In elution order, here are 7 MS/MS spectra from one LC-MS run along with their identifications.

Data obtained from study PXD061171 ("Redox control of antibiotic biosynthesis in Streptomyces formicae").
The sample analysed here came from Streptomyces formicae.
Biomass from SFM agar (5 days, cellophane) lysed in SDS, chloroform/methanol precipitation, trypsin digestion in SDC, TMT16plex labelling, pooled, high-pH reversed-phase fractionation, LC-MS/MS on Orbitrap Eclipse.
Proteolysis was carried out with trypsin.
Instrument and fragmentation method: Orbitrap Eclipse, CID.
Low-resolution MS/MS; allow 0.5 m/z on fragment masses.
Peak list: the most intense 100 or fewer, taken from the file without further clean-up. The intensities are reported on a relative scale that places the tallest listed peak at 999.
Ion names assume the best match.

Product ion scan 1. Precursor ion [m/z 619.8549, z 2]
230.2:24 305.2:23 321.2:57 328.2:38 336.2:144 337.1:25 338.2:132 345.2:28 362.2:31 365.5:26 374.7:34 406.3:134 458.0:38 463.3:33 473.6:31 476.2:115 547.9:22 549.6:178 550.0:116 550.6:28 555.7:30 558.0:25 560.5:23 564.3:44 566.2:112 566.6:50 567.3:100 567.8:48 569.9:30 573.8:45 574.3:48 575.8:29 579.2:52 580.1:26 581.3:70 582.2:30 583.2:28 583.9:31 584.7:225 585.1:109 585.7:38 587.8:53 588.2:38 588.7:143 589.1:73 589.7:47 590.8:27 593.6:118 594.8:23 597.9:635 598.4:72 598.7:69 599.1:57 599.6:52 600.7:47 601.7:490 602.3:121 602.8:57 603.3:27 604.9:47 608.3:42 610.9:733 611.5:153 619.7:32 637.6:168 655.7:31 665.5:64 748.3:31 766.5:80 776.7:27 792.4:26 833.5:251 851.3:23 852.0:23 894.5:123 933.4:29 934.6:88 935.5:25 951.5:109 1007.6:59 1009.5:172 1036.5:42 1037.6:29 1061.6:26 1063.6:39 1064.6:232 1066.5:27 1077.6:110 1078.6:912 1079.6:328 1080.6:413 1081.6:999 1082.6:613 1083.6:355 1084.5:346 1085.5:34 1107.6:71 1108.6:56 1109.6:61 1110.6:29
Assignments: 328.2 y_3-NH3, 338.2 y_6^2, 345.2 y_3, 406.3 b_1, 463.3 b_2, 564.3 b_3, 574.3 y_5, 610.9 precursor-H2O^2, 665.5 b_4, 748.3 b_5-H2O, 766.5 b_5, 833.5 y_8, 894.5 b_6, 933.4 b_7-H2O, 934.6 b_7-NH3, 935.5 b_7-NH3+i, 951.5 b_7, 1064.6 b_8
Proposed peptides:
- (tmtpro)-TGTTTQGLR - firm

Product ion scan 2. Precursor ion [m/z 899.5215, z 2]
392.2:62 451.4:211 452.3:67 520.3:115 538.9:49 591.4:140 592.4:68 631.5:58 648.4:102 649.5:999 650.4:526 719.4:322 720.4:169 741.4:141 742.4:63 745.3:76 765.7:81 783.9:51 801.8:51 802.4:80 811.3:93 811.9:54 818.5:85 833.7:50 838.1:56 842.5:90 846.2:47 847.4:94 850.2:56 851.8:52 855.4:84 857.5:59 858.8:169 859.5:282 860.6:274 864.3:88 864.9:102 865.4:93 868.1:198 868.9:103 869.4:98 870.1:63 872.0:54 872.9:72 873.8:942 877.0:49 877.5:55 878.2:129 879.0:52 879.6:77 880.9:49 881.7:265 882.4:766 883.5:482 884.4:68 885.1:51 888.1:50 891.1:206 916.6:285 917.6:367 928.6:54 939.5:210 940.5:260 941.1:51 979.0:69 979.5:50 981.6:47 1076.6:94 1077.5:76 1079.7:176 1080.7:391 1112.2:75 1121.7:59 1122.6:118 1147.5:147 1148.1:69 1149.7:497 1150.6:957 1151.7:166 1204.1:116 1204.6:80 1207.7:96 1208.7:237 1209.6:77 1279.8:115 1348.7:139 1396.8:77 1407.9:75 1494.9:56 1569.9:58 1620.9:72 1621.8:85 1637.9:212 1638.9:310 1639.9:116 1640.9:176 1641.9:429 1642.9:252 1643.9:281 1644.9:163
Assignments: 392.2 b_1, 451.4 y_1, 452.3 y_1+i, 520.3 b_2, 591.4 b_3, 592.4 b_3+i, 648.4 b_4, 649.5 y_3, 650.4 y_3+i, 719.4 b_5, 720.4 b_5+i, 842.5 y_5-NH3, 859.5 y_5, 865.4 b_6-NH3, 882.4 b_6, 883.5 b_6+i, 916.6 y_6, 939.5 b_7, 1079.7 y_7, 1121.7 a_9, 1149.7 b_9, 1150.6 y_8, 1151.7 y_8+i, 1207.7 y_9
Proposed peptides:
- (tmtpro)-SQAGAYGPLPTK(tmtpro) - firm

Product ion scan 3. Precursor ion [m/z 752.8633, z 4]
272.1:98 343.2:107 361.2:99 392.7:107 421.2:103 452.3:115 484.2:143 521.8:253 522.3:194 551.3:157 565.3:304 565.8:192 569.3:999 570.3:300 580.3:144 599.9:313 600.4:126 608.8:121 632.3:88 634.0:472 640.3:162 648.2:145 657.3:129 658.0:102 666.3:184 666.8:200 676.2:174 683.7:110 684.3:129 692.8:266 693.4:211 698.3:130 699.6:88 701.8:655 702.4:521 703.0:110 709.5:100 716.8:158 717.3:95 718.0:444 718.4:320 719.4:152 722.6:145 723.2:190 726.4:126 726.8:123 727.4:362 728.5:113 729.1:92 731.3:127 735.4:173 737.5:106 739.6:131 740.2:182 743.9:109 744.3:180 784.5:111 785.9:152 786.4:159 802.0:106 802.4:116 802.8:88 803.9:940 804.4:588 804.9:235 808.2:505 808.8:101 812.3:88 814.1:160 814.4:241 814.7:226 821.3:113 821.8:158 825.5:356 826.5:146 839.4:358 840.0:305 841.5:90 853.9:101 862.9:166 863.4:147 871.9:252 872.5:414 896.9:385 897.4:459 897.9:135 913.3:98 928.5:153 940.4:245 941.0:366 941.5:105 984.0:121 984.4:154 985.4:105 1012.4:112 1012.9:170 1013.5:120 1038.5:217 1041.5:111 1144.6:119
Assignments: 272.1 y_2, 343.2 y_3, 452.3 b_1, 569.3 y_5, 570.3 y_5+i, 580.3 b_3, 634.0 y_13^2, 640.3 y_6, 709.5 b_4-H2O, 727.4 b_4, 728.5 b_4+i, 784.5 b_5, 785.9 b_15^2, 803.9 y_17^2, 825.5 y_8, 826.5 y_8+i, 839.4 y_18^2, 841.5 b_6, 896.9 y_19^2, 928.5 b_7, 940.4 y_20^2, 984.0 y_21^2, 1013.5 b_20^2
Proposed peptides:
- (tmtpro)-FAGFGGSGGSSDAPAATPEGSAANAPEAPR - firm

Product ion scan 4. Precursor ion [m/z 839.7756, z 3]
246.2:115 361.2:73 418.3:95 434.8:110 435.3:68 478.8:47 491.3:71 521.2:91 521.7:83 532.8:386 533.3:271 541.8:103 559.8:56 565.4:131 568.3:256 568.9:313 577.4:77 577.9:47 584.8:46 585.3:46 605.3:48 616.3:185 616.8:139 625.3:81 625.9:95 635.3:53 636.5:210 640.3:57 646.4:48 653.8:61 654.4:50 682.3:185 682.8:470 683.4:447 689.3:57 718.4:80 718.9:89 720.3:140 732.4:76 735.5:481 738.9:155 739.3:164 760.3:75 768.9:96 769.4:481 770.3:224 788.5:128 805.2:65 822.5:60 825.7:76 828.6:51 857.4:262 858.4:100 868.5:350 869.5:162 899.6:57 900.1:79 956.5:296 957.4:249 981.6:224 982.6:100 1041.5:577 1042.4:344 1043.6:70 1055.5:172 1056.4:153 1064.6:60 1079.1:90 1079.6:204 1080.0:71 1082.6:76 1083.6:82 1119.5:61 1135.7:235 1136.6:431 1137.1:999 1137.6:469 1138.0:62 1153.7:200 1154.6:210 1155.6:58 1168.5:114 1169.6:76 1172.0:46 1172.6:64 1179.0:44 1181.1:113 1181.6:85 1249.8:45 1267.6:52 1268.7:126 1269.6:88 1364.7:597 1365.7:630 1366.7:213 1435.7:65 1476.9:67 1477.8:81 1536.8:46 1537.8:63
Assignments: 246.2 y_2, 361.2 y_3, 434.8 b_5^2, 478.8 y_8^2, 541.8 b_7^2, 584.8 y_10^2, 605.3 y_5, 625.3 y_11-H2O^2, 640.3 b_3, 682.8 y_12^2, 718.4 y_13^2, 720.3 y_6, 768.9 y_14^2, 769.4 b_4, 770.3 b_4+i, 825.7 y_15^2, 857.4 y_7, 858.4 y_7+i, 868.5 b_5, 869.5 b_5+i, 899.6 b_14^2, 956.5 y_8, 981.6 b_6, 982.6 b_6+i, 1055.5 y_9, 1064.6 b_7-H2O, 1079.1 b_17^2, 1082.6 b_7, 1135.7 b_8-H2O, 1137.1 b_18^2, 1153.7 b_8, 1168.5 y_10, 1169.6 y_10+i, 1267.6 y_11, 1364.7 y_12, 1365.7 y_12+i, 1435.7 y_13, 1536.8 y_14
Proposed peptides:
- (tmtpro)-YATEVITAPVLVVHDEDDAR - firm

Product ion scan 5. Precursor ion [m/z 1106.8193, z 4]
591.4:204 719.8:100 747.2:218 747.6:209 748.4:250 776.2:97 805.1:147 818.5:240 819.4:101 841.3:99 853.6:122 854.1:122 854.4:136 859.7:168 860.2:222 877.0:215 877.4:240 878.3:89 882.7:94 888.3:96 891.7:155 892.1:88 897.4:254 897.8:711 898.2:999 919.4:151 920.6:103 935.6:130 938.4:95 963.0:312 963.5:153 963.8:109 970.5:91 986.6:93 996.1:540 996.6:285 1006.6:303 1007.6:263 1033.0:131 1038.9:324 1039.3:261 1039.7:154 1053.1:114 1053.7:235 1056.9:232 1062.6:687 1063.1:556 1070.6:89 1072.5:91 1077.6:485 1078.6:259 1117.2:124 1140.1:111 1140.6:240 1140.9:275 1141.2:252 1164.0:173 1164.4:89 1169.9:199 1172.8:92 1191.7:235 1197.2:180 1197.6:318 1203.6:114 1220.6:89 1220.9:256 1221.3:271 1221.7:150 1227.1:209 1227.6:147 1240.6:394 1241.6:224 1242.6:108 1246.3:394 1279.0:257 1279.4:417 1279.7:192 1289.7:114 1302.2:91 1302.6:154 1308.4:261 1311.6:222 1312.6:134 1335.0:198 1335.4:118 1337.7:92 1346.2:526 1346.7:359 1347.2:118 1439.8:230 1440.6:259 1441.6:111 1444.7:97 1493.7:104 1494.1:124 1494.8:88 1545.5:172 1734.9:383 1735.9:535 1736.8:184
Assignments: 591.4 y_5, 747.2 y_7, 818.5 y_8, 819.4 y_8+i, 877.0 b_13^2, 897.8 b_22^3, 919.4 y_9, 920.6 y_9+i, 935.6 b_6, 963.0 b_24^3, 996.1 b_25^3, 1006.6 y_10, 1038.9 b_26^3, 1053.1 b_17^2, 1062.6 b_27^3, 1077.6 y_11, 1078.6 y_11+i, 1240.6 y_12, 1241.6 y_12+i, 1311.6 y_13, 1312.6 y_13+i, 1346.2 b_22^2, 1439.8 y_14, 1440.6 y_14+i, 1734.9 y_17
Proposed peptides:
- (tmtpro)-TDSTIIYTHTDEAPALATHSFLPVVQAYASTAGVSVETR - firm

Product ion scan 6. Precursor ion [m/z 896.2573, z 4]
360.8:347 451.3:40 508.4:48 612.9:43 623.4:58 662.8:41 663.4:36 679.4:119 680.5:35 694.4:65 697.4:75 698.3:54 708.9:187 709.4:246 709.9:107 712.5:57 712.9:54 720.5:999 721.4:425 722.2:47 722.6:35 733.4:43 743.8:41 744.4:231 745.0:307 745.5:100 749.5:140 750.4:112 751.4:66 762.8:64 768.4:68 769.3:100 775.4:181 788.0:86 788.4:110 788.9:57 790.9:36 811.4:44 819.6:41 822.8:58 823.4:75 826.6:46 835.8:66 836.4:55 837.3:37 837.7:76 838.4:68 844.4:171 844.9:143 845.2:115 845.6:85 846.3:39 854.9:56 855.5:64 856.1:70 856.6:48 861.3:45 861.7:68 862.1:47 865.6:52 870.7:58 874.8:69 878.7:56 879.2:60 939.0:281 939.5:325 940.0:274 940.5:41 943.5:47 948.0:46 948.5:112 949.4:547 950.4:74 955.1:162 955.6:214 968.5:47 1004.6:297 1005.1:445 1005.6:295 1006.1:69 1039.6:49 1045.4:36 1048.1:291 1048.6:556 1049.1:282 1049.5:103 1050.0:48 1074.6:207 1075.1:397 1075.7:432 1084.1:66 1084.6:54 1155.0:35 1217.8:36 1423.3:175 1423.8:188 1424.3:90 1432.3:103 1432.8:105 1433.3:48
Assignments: 360.8 y_4^2, 451.3 y_1, 508.4 y_2, 623.4 y_3, 708.9 y_11^2, 720.5 y_4, 721.4 y_4+i, 744.4 y_12^2, 788.0 y_13^2, 844.4 y_14^2, 939.0 b_16-H2O^2, 948.5 b_16^2, 1004.6 b_17^2, 1048.1 b_18^2, 1074.6 b_19-H2O^2, 1423.8 b_11, 1432.3 b_26^2
Proposed peptides:
- (tmtpro)-QQPPTNAVAIVLDGSVLSAPAVNTTIPDGK(tmtpro) - good

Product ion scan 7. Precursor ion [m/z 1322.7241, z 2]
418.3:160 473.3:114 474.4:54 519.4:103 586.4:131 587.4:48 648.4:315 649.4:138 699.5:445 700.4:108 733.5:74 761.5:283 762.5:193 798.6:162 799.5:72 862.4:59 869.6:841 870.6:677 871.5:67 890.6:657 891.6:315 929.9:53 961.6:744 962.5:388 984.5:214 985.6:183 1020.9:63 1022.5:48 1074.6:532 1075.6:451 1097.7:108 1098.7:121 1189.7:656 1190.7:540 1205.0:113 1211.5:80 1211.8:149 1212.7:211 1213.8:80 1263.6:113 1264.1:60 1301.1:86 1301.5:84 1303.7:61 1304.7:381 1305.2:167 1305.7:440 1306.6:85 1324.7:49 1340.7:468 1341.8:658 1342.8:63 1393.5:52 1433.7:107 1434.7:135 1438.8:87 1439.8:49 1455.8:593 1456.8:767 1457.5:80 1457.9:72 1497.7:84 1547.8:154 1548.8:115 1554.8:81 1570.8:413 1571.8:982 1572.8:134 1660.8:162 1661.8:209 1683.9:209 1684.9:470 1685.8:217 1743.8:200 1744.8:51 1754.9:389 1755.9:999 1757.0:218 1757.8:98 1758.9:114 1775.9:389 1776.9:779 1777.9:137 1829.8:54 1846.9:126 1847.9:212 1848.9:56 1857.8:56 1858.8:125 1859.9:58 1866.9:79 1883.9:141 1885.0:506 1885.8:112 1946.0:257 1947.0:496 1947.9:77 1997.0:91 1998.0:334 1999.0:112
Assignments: 418.3 b_1, 473.3 y_4, 519.4 b_2, 586.4 y_5, 587.4 y_5+i, 648.4 b_3, 649.4 b_3+i, 699.5 y_6, 700.4 y_6+i, 733.5 a_4, 761.5 b_4, 798.6 y_7, 799.5 y_7+i, 862.4 a_5, 869.6 y_8, 890.6 b_5, 891.6 b_5+i, 961.6 b_6, 962.5 b_6+i, 984.5 y_9, 1074.6 b_7, 1075.6 b_7+i, 1097.7 y_10, 1189.7 b_8, 1190.7 b_8+i, 1211.8 y_11, 1304.7 b_9, 1340.7 y_12, 1433.7 b_10, 1438.8 y_13-NH3, 1439.8 y_13-NH3+i, 1455.8 y_13, 1547.8 b_11, 1548.8 b_11+i, 1570.8 y_14, 1660.8 b_12, 1661.8 b_12+i, 1683.9 y_15, 1754.9 y_16, 1775.9 b_13, 1829.8 b_14-NH3, 1846.9 b_14, 1866.9 y_17-NH3, 1883.9 y_17, 1946.0 b_15, 1997.0 y_18
Proposed peptides:
- (tmtpro)-ITELEALDDENLDAVLINIAR - firm